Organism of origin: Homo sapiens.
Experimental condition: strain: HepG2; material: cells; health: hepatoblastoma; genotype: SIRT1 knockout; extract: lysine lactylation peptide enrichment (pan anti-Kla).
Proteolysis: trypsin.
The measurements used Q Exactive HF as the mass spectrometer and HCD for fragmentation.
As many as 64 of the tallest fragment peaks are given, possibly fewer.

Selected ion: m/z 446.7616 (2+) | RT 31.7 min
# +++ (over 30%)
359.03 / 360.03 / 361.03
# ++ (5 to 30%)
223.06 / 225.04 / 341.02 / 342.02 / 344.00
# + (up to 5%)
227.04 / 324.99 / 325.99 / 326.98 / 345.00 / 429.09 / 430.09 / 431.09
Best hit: no confident match
Neutral mass: 891.509 Da